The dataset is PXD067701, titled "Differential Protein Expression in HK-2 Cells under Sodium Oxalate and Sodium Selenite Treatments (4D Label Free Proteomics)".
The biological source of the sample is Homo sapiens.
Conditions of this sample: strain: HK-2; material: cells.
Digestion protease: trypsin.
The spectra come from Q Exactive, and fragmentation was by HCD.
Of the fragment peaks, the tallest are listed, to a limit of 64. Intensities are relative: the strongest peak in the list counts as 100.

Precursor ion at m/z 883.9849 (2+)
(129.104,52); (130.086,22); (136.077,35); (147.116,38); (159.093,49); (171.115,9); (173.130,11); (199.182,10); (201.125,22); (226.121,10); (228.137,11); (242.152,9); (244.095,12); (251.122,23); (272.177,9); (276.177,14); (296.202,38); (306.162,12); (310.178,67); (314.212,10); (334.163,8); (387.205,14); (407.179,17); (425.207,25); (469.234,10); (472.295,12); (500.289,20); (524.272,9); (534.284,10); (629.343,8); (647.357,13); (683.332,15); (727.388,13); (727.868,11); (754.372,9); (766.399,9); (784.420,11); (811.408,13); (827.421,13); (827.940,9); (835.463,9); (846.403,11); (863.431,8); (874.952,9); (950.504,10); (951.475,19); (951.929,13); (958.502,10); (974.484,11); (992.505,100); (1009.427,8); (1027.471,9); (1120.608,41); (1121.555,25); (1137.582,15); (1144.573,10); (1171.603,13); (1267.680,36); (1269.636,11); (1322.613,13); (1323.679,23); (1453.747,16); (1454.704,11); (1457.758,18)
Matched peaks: y1+ +K = 147.116; y2+ +Y = 310.178; y3+ +D = 425.207; y4+ +V = 524.272; y6+ +EL = 766.399; y8+ +PE = 992.505; y9+ +K = 1120.608; y10+ +F = 1267.680; y11+ +W = 1453.747; y11++ = 727.388; y13++ +SL = 827.421; b2+ +IS = 201.125; b3+ +L = 314.212; b4+ +W = 500.289; b5+ +F = 647.357; b12+ = 1457.758; y1-H2O+ = 129.104; y1-NH3+ = 130.086; y8-H2O+ = 974.484; b3-H2O+ = 296.202; b5-H2O+ = 629.343; a2+ = 173.130; a4+ = 472.295; precursor-H2O++ = 874.952; int(SLW) = 387.205; int(PEEL) = 469.234; int(PEELVD) = 683.332; Y immonium = 136.077; W immonium = 159.093
Candidate peptides:
* ISLWFKPEELVDYK | 0.99
Calculated mass: 1765.9291 Da | Mass error: +14.8 ppm | Intensity explained: 63% | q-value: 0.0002